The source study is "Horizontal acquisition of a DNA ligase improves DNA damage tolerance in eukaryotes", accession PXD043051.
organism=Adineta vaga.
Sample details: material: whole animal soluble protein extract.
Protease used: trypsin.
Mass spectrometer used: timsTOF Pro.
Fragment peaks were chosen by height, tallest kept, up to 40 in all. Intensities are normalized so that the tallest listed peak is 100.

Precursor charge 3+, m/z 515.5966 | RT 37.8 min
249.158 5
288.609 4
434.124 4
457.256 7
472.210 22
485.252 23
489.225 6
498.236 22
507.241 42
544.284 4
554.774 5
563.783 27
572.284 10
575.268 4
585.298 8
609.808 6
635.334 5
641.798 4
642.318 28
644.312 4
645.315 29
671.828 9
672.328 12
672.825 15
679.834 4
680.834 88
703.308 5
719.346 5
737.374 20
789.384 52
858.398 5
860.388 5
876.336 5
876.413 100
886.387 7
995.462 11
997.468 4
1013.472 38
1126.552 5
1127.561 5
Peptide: ALAYIHSFGIC[Carbamidomethyl]HR (0.99)
PTMs: carbamidomethylation on C11 | Chemical formula: C70H105N21O17S | Calculated mass: 1543.7718 Da | Share of listed intensity explained: 85% | Cleavages seen: 10 of 12 | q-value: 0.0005
Annotated peaks: {"472.210": "y3", "485.252": "internal AYIH", "498.236": "y8-H2O++", "507.241": "y8++", "554.774": "y9-H2O++", "563.783": "y9++", "585.298": "y4", "642.318": "y5", "645.315": "y10++", "671.828": "y11-H2O++", "672.328": "y11-NH3++", "672.825": "y11-NH3++ isotope", "680.834": "y11++", "737.374": "y12++", "789.384": "y6", "858.398": "y7-H2O", "876.413": "y7", "995.462": "y8-H2O", "1013.472": "y8", "1126.552": "y9", "1127.561": "y9 isotope"}